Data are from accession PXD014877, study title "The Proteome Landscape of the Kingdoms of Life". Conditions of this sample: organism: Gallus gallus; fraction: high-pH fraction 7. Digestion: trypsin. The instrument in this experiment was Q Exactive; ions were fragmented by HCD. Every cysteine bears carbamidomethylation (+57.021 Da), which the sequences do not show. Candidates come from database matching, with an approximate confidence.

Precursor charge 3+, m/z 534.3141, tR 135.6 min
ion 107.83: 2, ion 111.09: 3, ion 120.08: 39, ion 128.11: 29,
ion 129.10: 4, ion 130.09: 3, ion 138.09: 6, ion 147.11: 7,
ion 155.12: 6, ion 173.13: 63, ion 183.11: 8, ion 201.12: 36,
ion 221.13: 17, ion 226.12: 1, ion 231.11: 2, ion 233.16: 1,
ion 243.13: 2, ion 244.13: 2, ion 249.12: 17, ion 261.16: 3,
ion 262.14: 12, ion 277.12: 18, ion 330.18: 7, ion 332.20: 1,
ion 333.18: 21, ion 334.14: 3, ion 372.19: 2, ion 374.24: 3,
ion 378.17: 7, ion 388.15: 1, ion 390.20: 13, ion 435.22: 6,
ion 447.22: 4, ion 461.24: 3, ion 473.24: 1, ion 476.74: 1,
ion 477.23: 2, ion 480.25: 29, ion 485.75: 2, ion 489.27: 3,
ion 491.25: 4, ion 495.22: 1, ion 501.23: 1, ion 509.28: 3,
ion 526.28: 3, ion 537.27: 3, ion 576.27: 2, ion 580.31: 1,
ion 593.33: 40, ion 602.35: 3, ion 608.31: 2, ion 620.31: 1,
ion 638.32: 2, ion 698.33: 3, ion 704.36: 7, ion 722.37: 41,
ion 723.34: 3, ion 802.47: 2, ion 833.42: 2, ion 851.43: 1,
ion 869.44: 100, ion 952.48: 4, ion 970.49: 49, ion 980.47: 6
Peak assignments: a2 (173.13), b2 (201.12), y3 (333.18), y2 (262.14), b2-H2O (183.11), y1 (147.11), y1-H2O (129.10), y5 (491.25), y1-NH3 (130.09), y2-H2O (244.13), y12 2+ (580.31), y5-H2O (473.24)
Proposed peptide: SLLKGISAQIVSAADK (confidence 0.75); alternatively none of these (confidence 0.25)
Neutral mass: 1599.920 Da